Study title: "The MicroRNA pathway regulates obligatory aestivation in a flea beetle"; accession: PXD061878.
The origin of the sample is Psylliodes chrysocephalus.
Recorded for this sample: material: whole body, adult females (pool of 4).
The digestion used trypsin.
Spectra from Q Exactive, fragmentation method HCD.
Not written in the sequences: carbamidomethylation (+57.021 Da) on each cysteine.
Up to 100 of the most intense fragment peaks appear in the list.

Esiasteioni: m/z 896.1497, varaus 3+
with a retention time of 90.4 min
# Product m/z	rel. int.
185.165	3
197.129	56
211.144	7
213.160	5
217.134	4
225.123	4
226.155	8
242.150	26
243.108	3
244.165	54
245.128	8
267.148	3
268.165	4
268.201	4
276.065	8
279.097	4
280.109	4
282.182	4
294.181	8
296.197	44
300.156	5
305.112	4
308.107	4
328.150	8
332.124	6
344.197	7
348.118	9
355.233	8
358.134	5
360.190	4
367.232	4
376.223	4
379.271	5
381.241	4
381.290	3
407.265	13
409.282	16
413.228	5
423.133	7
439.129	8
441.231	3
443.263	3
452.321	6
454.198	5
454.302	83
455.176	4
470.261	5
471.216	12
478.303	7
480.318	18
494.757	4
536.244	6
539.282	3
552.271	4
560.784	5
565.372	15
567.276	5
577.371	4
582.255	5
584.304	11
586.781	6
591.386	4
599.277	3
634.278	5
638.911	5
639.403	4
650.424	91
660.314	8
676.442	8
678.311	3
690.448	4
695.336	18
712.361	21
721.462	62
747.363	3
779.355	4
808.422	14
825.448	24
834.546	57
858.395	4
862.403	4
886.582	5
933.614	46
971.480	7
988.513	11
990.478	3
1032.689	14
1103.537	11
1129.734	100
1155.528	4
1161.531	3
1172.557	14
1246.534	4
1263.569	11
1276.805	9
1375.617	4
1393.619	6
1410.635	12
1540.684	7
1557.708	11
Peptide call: LQIDNQLYDCFFPVVLAPVPLPK
Probability correct: 0.99
Calculated monoisotopic mass: 2685.4240 Da
Precursor error: +1.2 ppm
Bond coverage: 18 of 22
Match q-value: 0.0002
From protein: Vacuolar protein sorting-associated protein (PSYICH_LOCUS2073, A0A9P0CGT8)
Species: Psylliodes chrysocephalus
Neutral mass: 2685.427 Da
Order not shown by the fragments: L1-Q2, P18-V19, P20-L21, P22-K23
What each peak is:
  1129.73 y11
  650.42 y6
  454.30 y4
  721.46 y7
  834.55 y8
  197.13 int PV
  244.17 y2
  933.61 y9
  296.20 int PVV
  242.15 b2
  825.45 b7
  712.36 b6
  480.32 int PVVLA
  695.34 b6-NH3
  409.28 int PVVL
  565.37 y11 2+
  808.42 b7-NH3
  1032.69 y10
  407.27 int PVPL
  1410.64 b11
  1557.71 b12
  988.51 b8
  1263.57 b10
  584.30 b5
  1103.54 b9
  1276.81 y12
  226.16 y2-H2O
  439.13 int YDC
  276.07 int DC
  355.23 b3
  245.13 int FP
  294.18 int PVP
  971.48 b8-NH3
  423.13 int DCF
  1540.68 b12-NH3
  344.20 int FPV
  211.14 int PL
  1393.62 b11-NH3
  470.26 b4
  358.13 int DNQ
  567.28 b5-NH3
  213.16 int VL
  638.91 y12 2+
  1246.53 b10-NH3
  280.11 int CF-CO
  308.11 int CF
  282.18 int LAP
  455.18 int CFF
  279.10 int YD
  268.17 int APV
  577.37 int PVVLAP
  217.13 int FP-CO
  225.12 b2-NH3
  443.26 int FPVV
  185.17 int VL-CO
  243.11 int NQ